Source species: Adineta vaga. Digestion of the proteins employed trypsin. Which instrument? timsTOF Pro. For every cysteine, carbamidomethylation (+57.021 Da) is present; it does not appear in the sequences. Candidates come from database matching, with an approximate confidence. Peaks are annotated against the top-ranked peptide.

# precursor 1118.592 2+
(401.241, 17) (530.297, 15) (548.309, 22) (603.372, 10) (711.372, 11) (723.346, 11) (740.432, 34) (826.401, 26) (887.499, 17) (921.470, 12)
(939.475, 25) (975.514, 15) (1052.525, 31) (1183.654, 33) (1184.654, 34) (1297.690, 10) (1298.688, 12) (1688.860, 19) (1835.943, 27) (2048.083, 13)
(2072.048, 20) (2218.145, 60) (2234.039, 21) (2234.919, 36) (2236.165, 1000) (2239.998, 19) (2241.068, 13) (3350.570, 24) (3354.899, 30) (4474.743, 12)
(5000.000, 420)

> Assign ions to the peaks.
mz,ion
603.372,y5
740.432,y6 +H
887.499,y7 +F
1183.654,y10 +PAQ
1297.690,y11 +N
1688.860,y14 +YDL
1835.943,y15 +F
2048.083,y17 +VL
401.241,b4
548.309,b5 +F
711.372,b6 +Y
826.401,b7 +D
939.475,b8 +L
530.297,b5-H2O
921.470,b8-H2O
2072.048,b18-H2O
2236.165,prec
1184.654,y10 iso1
1298.688,y11 iso1

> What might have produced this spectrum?
TSVLFYDLNPAQFHEITLK
Estimated confidence: near certain

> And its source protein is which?
Uncharacterized protein (EDS130_LOCUS916, A0A815LA53, Adineta ricciae), residues 267 to 285 (shared; other genes: 1).